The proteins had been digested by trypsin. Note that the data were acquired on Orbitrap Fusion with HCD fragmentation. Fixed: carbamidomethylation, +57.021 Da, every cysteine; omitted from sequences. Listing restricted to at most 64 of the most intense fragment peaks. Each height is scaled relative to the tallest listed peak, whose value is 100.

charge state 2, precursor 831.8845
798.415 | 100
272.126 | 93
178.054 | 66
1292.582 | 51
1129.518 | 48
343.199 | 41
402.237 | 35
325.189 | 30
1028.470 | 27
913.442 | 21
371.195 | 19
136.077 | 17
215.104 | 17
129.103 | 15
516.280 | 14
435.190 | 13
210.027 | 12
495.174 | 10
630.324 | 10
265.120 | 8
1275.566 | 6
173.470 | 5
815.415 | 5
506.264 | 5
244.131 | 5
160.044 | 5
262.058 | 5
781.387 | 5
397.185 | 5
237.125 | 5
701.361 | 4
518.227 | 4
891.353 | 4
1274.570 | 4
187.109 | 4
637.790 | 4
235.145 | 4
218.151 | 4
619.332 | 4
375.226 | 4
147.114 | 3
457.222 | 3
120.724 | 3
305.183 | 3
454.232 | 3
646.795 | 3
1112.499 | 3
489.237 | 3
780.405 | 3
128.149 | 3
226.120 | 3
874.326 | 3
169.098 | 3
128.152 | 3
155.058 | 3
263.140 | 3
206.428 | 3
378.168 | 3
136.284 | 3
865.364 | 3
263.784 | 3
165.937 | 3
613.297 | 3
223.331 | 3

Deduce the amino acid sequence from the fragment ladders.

With m/z 831.8845 and charge 2+, the precursor has a neutral mass of 1661.754 Da.

Beginning at water plus a proton (19.018), read the y ions from the C-terminus:
y1 147.114: +128.096 = K
y2 218.151: +71.037 = A
y3 305.183: +87.032 = S
y4 402.237: +97.054 = P
y5 516.280: +114.043 = N
y6 630.324: +114.044 = N
y7 701.361: +71.037 = A
y8 798.415: +97.054 = P
y9 913.442: +115.027 = D
y10 1028.470: +115.028 = D
y11 1129.518: +101.048 = T
y12 1292.582: +163.064 = Y
Beyond the last y ion, up to the whole peptide (MH+): 370.18 = a gap of unknown composition

b-ion ladder, read starting at the N-terminus, from a single proton (1.007):
b2 215.104: +214.097 = possibly D + V
b3 272.126: +57.022 = G
b4 371.195: +99.069 = V
b ion 865.364: +494.169 = a gap of unknown composition

Reading, N- to C-terminus: [214.097]GVYTDDPANNPSAK (unresolved stretches are given as masses).

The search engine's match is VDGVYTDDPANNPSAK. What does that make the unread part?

VD accounts for the 214.097 gap (calc. 214.095).
Total: 1661.753 Da calculated, 1661.754 Da from the precursor.

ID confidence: almost certain, 99%
Ion assignments: y1 147.114, y2 218.151, y3 305.183, y4 402.237, y5 516.280, y6 630.324, y7 701.361, y8 798.415, y9 913.442, y9(2+) 457.222, y10 1028.470, y11 1129.518, y12 1292.582, y12(2+) 646.795, b2 215.104, b3 272.126, b4 371.195, b8 865.364, y1-H2O 129.103, y6-NH3 613.297, y8-H2O 780.405, y8-NH3 781.387, y11-NH3 1112.499, y12-H2O 1274.570, y12-NH3 1275.566, y12-H2O(2+) 637.790, a2 187.109, a3 244.131, a4 343.199, internal PA 169.098, internal VY-CO 235.145, internal YT-CO 237.125, internal VY 263.140, internal YT 265.120, internal PANN 397.185, internal DGVY 435.190, internal YTDD 495.174, imm(Y) 136.077